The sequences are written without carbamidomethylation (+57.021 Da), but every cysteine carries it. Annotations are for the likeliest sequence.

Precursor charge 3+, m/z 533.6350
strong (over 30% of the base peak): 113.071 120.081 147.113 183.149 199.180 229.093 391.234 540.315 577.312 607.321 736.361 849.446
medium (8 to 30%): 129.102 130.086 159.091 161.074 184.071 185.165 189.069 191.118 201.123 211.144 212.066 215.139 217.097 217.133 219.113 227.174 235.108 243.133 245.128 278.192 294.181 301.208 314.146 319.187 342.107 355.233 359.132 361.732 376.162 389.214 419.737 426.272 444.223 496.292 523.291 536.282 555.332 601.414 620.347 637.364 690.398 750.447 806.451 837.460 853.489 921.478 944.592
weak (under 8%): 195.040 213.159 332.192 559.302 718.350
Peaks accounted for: 147.113: y1 | 332.192: y3 | 389.214: y4 | 536.282: y5 | 607.321: y6 | 736.361: y7 | 849.446: y8 | 227.174: b2 | 355.233: b3 | 426.272: b4 | 540.315: b5 | 637.364: b6 | 750.447: b7 | 129.102: y1-H2O | 130.086: y1-NH3 | 201.123: y2-NH3 | 718.350: y7-H2O | 523.291: b5-NH3 | 199.180: a2 | 314.146: internal QAN | 120.081: imm. F
ID: LLQANPILEAFGNAK
Posterior probability: 80%
Alternative assignments: IIQANPLLEAFGNAK - 15%
Measured neutral mass: 1597.883 Da

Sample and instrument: Species sampled: Homo sapiens. Recorded for this sample: strain: HCA2-hTert; material: primary fibroblasts; genotype: ATG5 knockout; treatment: heavy SILAC labeling (13C6 Arg, 13C6 Lys); time: 4 days of labeling; medium: SILAC MEM with 15% dialyzed FBS; setting: confluent quiescent culture; fraction: 7. Spectra were acquired by HCD fragmentation.